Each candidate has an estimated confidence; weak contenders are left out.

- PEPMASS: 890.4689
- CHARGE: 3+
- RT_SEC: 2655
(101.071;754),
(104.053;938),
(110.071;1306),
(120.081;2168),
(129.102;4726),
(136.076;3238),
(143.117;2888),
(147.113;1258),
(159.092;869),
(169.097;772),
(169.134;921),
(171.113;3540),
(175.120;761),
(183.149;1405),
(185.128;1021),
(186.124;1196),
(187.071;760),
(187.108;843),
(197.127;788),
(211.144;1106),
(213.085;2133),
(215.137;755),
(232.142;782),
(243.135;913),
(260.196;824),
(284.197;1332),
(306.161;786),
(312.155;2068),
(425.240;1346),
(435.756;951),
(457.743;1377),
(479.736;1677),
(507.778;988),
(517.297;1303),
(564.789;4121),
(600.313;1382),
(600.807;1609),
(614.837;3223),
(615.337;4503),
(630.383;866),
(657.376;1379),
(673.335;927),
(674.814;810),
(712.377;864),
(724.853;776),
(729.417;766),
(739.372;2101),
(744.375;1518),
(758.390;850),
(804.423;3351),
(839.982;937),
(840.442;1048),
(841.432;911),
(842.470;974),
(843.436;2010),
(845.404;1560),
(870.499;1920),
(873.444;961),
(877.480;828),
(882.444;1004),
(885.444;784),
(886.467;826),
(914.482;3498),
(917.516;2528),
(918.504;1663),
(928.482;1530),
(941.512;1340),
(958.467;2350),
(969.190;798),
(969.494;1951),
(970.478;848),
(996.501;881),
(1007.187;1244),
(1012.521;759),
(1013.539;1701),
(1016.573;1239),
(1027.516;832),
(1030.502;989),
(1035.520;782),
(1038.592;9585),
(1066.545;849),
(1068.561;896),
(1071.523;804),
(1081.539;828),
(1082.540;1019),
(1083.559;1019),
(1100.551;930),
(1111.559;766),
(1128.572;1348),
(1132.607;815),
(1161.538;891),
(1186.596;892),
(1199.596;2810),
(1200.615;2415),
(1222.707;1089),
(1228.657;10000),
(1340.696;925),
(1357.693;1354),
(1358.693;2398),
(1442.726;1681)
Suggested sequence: AVLGKGMADAVDALEPDVLC[Propionamide]LQEIK 90%
Share of listed intensity explained: 45% | Protein: Exodeoxyribonuclease III Xth (Amuc_0958, B2UQQ5) | Location: 13-37
Ion assignments: 147.11 [y1], 260.20 [y2], 517.30 [y4], 630.38 [y5], 804.42 [y6], 917.52 [y7], 1016.57 [y8], 1228.66 [y10], 614.84 [y10^2], 1357.69 [y11], 171.11 [b2], 284.20 [b3], 657.38 [b7], 843.44 [b9], 914.48 [b10], 457.74 [b10^2], 1013.54 [b11], 1128.57 [b12], 564.79 [b12^2], 1199.60 [b13], 600.31 [b13^2], 129.10 [y1-18], 1340.70 [y11-17], 996.50 [b11-17], 1111.56 [b12-17], 712.38 [b15-18^2], 143.12 [a2], 312.16 [internal PDV], 425.24 [internal PDVL], 101.07 [Imm-Q], 104.05 [Imm-M], 615.34 [y10^2+i]

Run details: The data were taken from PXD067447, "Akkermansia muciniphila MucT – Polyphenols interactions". organism=Akkermansia muciniphila ATCC BAA-835. Recorded for this sample: strain: MucT (ATCC BAA-835); material: cells; medium: basal medium; treatment: vehicle control; time: 12 h. The peptides come from proteins digested with trypsin. Mass spectrometer Orbitrap Exploris 480, fragmentation HCD.